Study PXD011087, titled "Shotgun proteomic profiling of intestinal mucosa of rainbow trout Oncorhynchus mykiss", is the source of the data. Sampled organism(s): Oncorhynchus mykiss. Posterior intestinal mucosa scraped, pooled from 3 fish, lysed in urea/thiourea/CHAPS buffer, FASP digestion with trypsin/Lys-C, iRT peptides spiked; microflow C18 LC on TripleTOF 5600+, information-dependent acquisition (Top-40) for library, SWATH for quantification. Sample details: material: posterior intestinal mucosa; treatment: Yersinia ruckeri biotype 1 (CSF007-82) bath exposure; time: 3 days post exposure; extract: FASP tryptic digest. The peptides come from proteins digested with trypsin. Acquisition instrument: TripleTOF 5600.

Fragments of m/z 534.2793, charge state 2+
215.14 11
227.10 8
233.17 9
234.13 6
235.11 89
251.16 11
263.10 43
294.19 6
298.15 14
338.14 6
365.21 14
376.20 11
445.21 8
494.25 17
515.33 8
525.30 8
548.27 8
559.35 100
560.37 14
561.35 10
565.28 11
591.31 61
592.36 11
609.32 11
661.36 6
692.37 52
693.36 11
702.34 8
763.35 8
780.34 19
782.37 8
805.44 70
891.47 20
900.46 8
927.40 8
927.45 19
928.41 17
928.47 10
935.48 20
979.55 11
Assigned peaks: 215.14 [LT internal]; 227.10 [PE internal]; 235.11 [a2]; 263.10 [b2]; 365.21 [y3]; 445.21 [PEAF internal]; 494.25 [y4]; 591.31 [y5]; 692.37 [y6]; 805.44 [y7]; 935.48 [y8-NH3]
Putative IDs:
1. DFLTPEAFK: 90%
Mass error: +9.9 ppm | Share of listed intensity explained: 50% | Cleavages seen: 5 of 8 | Precursor neutral mass: 1066.544 Da | Stretches of unproven order: D1-F2, A7-K9